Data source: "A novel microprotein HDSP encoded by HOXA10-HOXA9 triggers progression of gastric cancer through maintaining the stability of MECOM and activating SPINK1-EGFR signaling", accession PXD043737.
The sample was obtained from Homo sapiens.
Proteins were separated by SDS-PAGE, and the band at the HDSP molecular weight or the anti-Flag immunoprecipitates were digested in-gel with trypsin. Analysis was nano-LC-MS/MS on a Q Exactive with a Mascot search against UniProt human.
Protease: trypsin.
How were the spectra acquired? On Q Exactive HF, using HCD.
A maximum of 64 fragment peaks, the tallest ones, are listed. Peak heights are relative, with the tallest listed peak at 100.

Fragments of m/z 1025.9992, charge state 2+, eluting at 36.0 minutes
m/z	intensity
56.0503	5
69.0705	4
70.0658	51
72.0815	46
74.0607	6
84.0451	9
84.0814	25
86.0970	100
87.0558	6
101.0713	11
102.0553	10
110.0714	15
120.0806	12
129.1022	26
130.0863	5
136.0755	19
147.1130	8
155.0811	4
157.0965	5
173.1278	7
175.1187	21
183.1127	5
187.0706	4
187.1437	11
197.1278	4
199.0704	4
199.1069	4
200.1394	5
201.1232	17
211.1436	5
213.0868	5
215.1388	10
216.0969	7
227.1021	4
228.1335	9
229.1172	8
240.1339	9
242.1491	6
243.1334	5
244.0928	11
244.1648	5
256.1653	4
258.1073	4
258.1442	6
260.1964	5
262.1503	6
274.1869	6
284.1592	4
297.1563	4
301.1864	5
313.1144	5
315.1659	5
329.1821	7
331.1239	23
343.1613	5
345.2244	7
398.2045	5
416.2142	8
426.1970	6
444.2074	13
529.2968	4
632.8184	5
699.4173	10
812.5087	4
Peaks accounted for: imm(V) at 72.0815, imm(E-H2O) at 84.0451, imm(L/I) at 86.0970, imm(N) at 87.0558, imm(Q) at 101.0713, imm(E) at 102.0553, a2 at 173.1278, y1 at 175.1187, b2-H2O at 183.1127, b2 at 201.1232, SGA internal at 216.0969, b3-H2O at 240.1339, GAD internal at 244.0928, b3 at 258.1442, y2 at 274.1869, INS-H2O internal at 297.1563, a4 at 301.1864, INS internal at 315.1659, b4 at 329.1821, SGAD internal at 331.1239, DIN internal at 343.1613, y3 at 345.2244, a5 at 416.2142, b5-H2O at 426.1970, b5 at 444.2074
Proposed peptide: ISGADINSIC[+71.0371]QESGM[+15.9949]LAVR
Est. probability: 0.90
PTMs: propionamide on C10 and oxidation on M15
Formula: C83H143N25O31S2
Monoisotopic mass: 2049.9823 Da
Precursor error: +0.7 ppm
Matched intensity: 52%
Bonds covered: 7 of 18
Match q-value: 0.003
Protein match: 26S proteasome regulatory subunit 6B (PSMC4, P43686)
Position in protein: 370-388
Precursor neutral mass: 2049.984 Da
Order not fixed by the main ion series: I1-S2, I6-L16